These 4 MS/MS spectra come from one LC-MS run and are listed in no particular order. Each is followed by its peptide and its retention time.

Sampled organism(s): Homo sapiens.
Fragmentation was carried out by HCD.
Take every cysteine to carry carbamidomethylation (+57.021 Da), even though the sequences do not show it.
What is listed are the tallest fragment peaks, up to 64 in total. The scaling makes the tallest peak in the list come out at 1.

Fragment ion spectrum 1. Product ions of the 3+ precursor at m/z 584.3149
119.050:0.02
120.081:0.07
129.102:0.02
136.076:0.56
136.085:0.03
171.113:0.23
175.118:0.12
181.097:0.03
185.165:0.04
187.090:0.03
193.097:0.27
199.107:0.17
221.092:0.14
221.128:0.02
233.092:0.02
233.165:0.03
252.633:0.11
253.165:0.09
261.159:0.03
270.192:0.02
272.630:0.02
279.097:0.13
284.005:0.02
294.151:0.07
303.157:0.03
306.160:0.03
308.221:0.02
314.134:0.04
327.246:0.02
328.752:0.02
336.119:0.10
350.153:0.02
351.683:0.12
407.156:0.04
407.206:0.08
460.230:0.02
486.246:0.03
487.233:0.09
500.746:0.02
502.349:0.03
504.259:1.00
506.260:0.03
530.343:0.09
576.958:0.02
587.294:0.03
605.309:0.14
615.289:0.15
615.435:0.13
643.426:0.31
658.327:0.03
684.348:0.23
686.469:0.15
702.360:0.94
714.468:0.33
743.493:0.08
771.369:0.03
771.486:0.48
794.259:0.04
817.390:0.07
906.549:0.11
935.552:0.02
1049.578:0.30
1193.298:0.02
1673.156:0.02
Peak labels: 175.118 -> y1; 306.160 -> y2; 407.206 -> y3; 504.259 -> y4; 252.633 -> y4^2; 605.309 -> y5; 303.157 -> y5^2; 702.360 -> y6; 351.683 -> y6^2; 817.390 -> y7; 270.192 -> b2; 530.343 -> b4; 643.426 -> b5; 714.468 -> b6; 771.486 -> b7; 1049.578 -> b9; 486.246 -> y4-18; 487.233 -> y4-17; 587.294 -> y5-18; 294.151 -> y5-18^2; 684.348 -> y6-18; 253.165 -> b2-17; 502.349 -> a4; 615.435 -> a5; 686.469 -> a6; 743.493 -> a7; 171.113 -> int PT-28; 181.097 -> int PT-18; 193.097 -> int GY-28; 199.107 -> int PT; 221.092 -> int GY; 233.165 -> int LF-28; 261.159 -> int LF; 279.097 -> int YD; 314.134 -> int DPT; 336.119 -> int GYD; 407.156 -> int AGYD; 120.081 -> imm F; 136.076 -> imm Y
Best candidate: IRLFLAGYDPTPTMR (0.99)
RT (min): 48.7

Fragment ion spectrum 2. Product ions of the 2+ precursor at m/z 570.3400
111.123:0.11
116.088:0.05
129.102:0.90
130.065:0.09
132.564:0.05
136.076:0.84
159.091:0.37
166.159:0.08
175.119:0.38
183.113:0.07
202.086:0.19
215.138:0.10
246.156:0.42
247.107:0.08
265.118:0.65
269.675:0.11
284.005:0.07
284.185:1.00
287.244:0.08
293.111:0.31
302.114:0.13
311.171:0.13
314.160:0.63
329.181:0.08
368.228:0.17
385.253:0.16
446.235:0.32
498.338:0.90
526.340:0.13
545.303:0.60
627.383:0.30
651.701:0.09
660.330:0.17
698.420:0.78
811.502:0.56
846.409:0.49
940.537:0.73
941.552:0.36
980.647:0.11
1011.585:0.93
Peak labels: 175.119 -> y1; 385.253 -> y3; 498.338 -> y4; 627.383 -> y5; 698.420 -> y6; 811.502 -> y7; 940.537 -> y8; 1011.585 -> y9; 329.181 -> b3; 368.228 -> y3-17; 183.113 -> b2-17; 311.171 -> b3-18
Best candidate: KAELAELPLR (0.99)
RT (min): 38.7

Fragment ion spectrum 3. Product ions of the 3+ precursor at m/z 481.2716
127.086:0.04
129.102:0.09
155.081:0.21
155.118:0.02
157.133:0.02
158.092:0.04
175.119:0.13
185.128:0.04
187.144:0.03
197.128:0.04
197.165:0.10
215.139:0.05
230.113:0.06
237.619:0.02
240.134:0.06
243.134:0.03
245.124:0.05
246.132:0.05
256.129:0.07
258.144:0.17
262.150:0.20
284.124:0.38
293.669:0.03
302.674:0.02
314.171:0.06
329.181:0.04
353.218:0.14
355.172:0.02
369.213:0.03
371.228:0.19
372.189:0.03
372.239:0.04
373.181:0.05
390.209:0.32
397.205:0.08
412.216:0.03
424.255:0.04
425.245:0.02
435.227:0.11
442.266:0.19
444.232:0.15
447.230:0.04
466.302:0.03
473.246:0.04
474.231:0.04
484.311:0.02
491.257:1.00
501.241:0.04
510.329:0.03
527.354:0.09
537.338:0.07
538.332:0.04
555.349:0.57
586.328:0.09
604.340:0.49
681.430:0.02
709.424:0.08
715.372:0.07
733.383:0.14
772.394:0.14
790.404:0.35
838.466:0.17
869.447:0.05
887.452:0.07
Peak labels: 175.119 -> y1; 262.150 -> y2; 390.209 -> y3; 491.257 -> y4; 246.132 -> y4^2; 604.340 -> y5; 302.674 -> y5^2; 733.383 -> y6; 790.404 -> y7; 887.452 -> y8; 444.232 -> y8^2; 258.144 -> b2; 371.228 -> b3; 442.266 -> b4; 555.349 -> b5; 709.424 -> b7; 838.466 -> b8; 158.092 -> y1-17; 245.124 -> y2-17; 373.181 -> y3-17; 473.246 -> y4-18; 474.231 -> y4-17; 237.619 -> y4-17^2; 586.328 -> y5-18; 293.669 -> y5-18^2; 715.372 -> y6-18; 772.394 -> y7-18; 869.447 -> y8-18; 435.227 -> y8-18^2; 240.134 -> b2-18; 353.218 -> b3-18; 424.255 -> b4-18; 537.338 -> b5-18; 527.354 -> a5; 681.430 -> a7; 127.086 -> int PG-28; 155.081 -> int PG; 157.133 -> int LA-28; 185.128 -> int LA; 187.144 -> int LT-28; 197.128 -> int LT-18; 215.139 -> int LT; 230.113 -> int TQ; 243.134 -> int EL; 284.124 -> int PGE; 314.171 -> int ELA; 397.205 -> int LPGE
Best candidate: KELALPGELTQSR (0.99)
RT (min): 38.3

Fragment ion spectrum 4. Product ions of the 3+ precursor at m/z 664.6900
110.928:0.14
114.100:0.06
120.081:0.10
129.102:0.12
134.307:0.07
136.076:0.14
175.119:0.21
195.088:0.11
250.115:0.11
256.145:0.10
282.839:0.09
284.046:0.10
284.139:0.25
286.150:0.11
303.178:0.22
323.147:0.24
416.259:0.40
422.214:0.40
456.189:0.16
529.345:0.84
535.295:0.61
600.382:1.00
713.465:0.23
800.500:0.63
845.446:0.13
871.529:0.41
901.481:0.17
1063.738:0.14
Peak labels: 175.119 -> y1; 303.178 -> y2; 416.259 -> y3; 529.345 -> y4; 600.382 -> y5; 713.465 -> y6; 800.500 -> y7; 871.529 -> y8; 195.088 -> b2; 323.147 -> b3; 422.214 -> b4; 535.295 -> b5; 845.446 -> b16^2; 286.150 -> y2-17; 256.145 -> int PW-28; 284.139 -> int PW; 456.189 -> int PWGD
Best candidate: GHQVIPWGDMASLALLQR (0.99)
RT (min): 55.6